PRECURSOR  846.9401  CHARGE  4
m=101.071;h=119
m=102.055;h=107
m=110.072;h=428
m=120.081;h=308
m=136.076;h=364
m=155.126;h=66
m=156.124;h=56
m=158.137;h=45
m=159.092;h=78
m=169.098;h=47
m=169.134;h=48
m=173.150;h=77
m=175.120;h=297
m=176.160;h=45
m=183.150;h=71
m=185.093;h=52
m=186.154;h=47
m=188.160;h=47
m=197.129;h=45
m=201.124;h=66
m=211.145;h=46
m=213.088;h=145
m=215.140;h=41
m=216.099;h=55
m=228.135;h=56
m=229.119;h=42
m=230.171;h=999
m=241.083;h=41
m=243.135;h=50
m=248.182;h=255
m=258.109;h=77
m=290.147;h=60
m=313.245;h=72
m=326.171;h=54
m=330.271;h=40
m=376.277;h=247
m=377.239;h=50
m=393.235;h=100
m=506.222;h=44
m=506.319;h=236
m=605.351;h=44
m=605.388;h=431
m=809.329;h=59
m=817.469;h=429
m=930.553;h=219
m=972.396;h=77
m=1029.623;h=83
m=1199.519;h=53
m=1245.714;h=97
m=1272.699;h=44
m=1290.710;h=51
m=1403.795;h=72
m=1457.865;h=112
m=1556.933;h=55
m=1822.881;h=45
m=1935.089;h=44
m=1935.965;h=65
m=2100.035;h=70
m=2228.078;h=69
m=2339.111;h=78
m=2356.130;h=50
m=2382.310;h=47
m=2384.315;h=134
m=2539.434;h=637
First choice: (tmt)-YLVPDLVQEYIEK(tmt)HNLYSSESEDR
How sure: 0.99
PTMs: a TMT 6/10/11-plex tag on the N-terminus and a TMT 6/10/11-plex tag on K13
Chemical formula: C146[13C]8H236N34[15N]2O49
Share of listed intensity explained: 55%
Cleavages seen: 15 of 23
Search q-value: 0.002
Protein: Nicotinamide/nicotinic acid mononucleotide adenylyltransferase 1 (NMNAT1, Q9HAN9)
Position in protein: 238-261
Marked peaks:
101.071	Q immonium
102.055	E immonium
110.072	H immonium
136.076	Y immonium
175.120	y1+
230.171	intact tag
290.147	y2+
326.171	int PDL
393.235	b1+
506.222	y4+
506.319	b2+
605.388	b3+
809.329	y7+
817.469	b5+
930.553	b6+
972.396	y8+
1029.623	b7+
1199.519	y10+
1822.881	y13+
1935.965	y14+
2228.078	y16+
2339.111	y17-NH3+
2356.130	y17+

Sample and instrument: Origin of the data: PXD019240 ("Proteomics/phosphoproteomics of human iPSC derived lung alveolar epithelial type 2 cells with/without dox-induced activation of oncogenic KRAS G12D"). organism=Homo sapiens. Conditions of this sample: strain: iPSC line with NKX2-1 GFP and SFTPC tdTomato reporters; material: iPSC-derived alveolar epithelial type 2 cells; genotype: doxycycline-inducible KRAS G12D in AAVS1; extract: whole proteome; tmt mix: doxycycline vs vehicle. Peptides were generated by digestion with trypsin. Instrument = Q Exactive HF-X. Peaks come from MaxQuant's processed lists, in which most multiply charged fragments are given as 1+.